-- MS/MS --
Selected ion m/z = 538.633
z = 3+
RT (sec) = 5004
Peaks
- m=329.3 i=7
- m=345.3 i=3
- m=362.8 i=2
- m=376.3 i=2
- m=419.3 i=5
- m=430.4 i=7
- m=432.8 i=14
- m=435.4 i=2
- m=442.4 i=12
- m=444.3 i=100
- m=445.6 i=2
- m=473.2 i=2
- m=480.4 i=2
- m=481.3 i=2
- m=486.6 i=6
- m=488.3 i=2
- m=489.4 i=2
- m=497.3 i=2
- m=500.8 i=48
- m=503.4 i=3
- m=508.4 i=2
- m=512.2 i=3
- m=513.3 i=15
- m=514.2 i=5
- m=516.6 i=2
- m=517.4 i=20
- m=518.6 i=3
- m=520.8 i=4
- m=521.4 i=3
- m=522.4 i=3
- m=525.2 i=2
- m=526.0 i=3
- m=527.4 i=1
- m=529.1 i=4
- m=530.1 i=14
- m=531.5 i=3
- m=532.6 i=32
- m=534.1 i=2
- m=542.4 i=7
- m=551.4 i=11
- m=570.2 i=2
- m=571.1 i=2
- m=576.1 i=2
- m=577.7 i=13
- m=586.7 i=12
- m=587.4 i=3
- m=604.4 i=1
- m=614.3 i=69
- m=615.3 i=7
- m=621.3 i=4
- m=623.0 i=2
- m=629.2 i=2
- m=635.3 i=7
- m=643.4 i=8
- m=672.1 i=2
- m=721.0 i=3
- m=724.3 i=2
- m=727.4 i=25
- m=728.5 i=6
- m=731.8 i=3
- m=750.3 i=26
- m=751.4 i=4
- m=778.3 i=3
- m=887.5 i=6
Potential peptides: {"(+229.16)-DYLEHITAIGPR": "99%"}
Modified residues: a TMT 6/10/11-plex tag on the N-terminus
Chemical formula: C70[13C]4H117N18[15N]O21
Calculated mass: 1612.8776 Da
Backbone bonds with an ion: 9 of 11
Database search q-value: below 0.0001
Source protein: Endoplasmic reticulum metallopeptidase 1 (Ermp1, Q3UVK0)
Neutral mass: 1612.877 Da
Order taken from the database: G10-R12
Fragment annotation: 329.3 [y3] | 345.3 [b1] | 432.8 [y8++] | 442.4 [y4] | 444.3 [b5++] | 497.3 [y9++] | 500.8 [b6++] | 508.4 [b2] | 513.3 [y5] | 514.2 [y5 M+1] | 532.6 [parent-H2O+++] | 551.4 [b7++] | 577.7 [b8-H2O++] | 586.7 [b8++] | 614.3 [y6] | 615.3 [y6 M+1] | 621.3 [b3] | 643.4 [b9++] | 727.4 [y7] | 728.5 [y7 M+1] | 750.3 [b4] | 751.4 [b4 M+1] | 887.5 [b5]

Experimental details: In terms of species, the sample is from Mus musculus. The proteins underwent trypsin digestion. These are CID spectra. MS2 resolution: low (0.5 m/z tolerance).